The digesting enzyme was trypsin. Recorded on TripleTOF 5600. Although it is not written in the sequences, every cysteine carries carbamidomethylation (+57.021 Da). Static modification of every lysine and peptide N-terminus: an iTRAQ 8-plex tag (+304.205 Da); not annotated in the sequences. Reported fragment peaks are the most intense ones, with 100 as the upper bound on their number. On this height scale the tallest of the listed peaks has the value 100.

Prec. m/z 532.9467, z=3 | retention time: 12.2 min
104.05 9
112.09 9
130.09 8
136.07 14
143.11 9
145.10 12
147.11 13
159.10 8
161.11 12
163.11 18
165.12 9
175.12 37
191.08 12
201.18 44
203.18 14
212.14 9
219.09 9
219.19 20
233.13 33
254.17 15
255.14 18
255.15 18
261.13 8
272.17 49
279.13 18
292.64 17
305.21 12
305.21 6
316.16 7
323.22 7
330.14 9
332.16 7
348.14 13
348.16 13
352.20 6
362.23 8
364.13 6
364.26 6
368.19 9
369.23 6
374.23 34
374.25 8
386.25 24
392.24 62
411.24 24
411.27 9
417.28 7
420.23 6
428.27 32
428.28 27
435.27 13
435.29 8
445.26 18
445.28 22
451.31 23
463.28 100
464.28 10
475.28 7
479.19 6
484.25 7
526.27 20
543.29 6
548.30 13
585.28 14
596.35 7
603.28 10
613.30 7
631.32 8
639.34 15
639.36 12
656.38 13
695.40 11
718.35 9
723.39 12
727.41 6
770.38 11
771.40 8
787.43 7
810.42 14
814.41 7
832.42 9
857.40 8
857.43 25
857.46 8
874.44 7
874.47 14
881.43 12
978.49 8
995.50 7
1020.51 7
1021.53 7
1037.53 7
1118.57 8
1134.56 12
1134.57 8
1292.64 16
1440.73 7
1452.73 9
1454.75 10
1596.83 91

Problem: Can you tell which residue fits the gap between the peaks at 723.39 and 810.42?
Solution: The separation is 87.03, consistent with serine (S) at residue mass 87.03.

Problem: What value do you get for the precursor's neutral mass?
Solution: 1595.818 Da; that is (m/z − 1.00728) times 3.

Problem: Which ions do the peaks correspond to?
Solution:
| m/z | ion |
|---|---|
| 175.12 | y1 +R |
| 272.17 | y2 +P |
| 428.27 | y3 +R |
| 543.29 | y4 +D |
| 656.38 | y5 +I |
| 787.43 | y6 +M |
| 874.47 | y7 +S |
| 1037.53 | y8 +Y |
| 1134.57 | y9 +P |
| 392.24 | b1 +S |
| 463.28 | b2 +A |
| 723.39 | b4 +PY |
| 810.42 | b5 +S |
| 255.14 | y2-NH3 |
| 411.24 | y3-NH3 |
| 526.27 | y4-NH3 |
| 639.36 | y5-NH3 |
| 857.43 | y7-NH3 |
| 1020.51 | y8-NH3 |
| 445.28 | b2-H2O |
| 364.26 | a1 |
| 435.29 | a2 |
| 332.16 | APY internal |
| 104.05 | imm. M |
| 112.09 | imm. R-NH3 |
| 136.07 | imm. Y |
| 305.21 | cleaved tag |

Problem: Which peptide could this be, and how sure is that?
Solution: SAPYSMIDRPR
Conf.: secure, 99%

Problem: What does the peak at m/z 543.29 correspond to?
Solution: It is y4 at m/z 543.29: the last 4 residues (DRPR), charge 1+.

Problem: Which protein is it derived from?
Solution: UDP-sulfoquinovose synthase (SQD1, H9L6X4), residues 184 to 194 (shared; other genes: 1).

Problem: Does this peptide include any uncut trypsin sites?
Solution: None were missed.